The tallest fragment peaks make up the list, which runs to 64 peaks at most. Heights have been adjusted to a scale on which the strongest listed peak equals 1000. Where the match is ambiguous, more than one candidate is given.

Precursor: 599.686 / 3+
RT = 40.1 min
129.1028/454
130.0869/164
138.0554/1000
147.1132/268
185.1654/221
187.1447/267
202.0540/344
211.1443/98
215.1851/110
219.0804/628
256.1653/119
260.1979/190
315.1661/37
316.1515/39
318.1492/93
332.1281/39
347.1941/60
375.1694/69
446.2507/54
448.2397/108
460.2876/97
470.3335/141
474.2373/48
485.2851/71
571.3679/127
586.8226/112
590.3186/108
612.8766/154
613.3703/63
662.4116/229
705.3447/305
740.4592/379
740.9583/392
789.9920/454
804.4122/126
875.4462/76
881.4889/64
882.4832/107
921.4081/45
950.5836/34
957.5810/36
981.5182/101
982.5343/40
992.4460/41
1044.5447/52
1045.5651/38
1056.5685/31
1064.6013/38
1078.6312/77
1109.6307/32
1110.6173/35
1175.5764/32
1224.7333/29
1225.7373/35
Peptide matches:
* AM(+15.99)VGVVGAGGRIDKPILK (confidence 99%)
PTMs: oxidation on M2; Monoisotopic mass: 1796.0342 Da; Cleavages seen: 9 of 17; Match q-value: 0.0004; Protein: 60S ribosomal protein L2 (PF3D7_0516900, Q8I3T9); Protein's organism: Plasmodium falciparum; Order taken from the database: A1-M2, G7-K14
What each peak is: 129.1028 is y1-H2O; 130.0869 is y1-NH3; 147.1132 is y1; 187.1447 is y3++; 219.0804 is b2; 256.1653 is int VGV; 260.1979 is y2; 318.1492 is b3; 375.1694 is b4; 470.3335 is y4; 474.2373 is b5; 612.8766 is y12++; 662.4116 is y13++; 740.4592 is y15++; 740.9583 is y15++ M+1; 789.9920 is y16++

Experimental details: Organism of origin: Plasmodium falciparum 3D7. Enzymatic digestion was performed using trypsin. Acquisition: HCD on Q Exactive HF-X.